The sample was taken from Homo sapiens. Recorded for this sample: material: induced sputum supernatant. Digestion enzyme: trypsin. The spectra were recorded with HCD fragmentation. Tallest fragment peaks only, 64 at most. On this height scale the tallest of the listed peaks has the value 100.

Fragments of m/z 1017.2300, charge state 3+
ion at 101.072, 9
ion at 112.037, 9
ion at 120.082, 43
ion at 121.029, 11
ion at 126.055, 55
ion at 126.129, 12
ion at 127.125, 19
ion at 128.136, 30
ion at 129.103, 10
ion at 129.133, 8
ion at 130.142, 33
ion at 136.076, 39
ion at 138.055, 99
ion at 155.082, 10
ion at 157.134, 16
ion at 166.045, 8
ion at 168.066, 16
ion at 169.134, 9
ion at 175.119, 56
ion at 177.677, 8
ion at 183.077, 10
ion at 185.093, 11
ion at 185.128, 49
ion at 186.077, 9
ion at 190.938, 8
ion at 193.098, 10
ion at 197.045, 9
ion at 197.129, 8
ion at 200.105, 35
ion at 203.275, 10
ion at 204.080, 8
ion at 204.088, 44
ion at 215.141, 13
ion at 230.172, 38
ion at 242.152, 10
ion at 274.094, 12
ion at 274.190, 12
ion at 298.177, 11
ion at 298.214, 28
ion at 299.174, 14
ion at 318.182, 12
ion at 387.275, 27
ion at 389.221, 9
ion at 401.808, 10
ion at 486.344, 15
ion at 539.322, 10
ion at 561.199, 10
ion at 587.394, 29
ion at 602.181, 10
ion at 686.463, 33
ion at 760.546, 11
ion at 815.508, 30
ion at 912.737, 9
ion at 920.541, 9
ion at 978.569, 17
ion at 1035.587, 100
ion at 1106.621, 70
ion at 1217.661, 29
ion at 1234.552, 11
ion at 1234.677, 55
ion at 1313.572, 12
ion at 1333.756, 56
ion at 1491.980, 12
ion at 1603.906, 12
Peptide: IAIFGATGQTGLTTLAQAVQAGYEVTVLVR picked at isotope +1
Match confidence: fairly confident, 90%
Alternative assignments: n/a
Organism: Homo sapiens | Neutral mass: 3048.668 Da (M+1 peak)
Fragment annotation: 101.072 [immonium Q]; 120.082 [immonium F]; 136.076 [immonium Y]; 157.134 [a2]; 175.119 [y1]; 185.128 [b2]; 197.129 [int LT-H2O]; 200.105 [int AQ]; 215.141 [int LT]; 274.190 [y2]; 298.214 [b3]; 299.174 [int QAV]; 318.182 [int IFG]; 387.275 [y3]; 389.221 [int AIFG]; 486.344 [y4]; 587.394 [y5]; 686.463 [y6]; 815.508 [y7]; 978.569 [y8]; 1035.587 [y9]; 1106.621 [y10]; 1217.661 [y11-NH3]; 1234.677 [y11]; 1333.756 [y12]; 1603.906 [y15]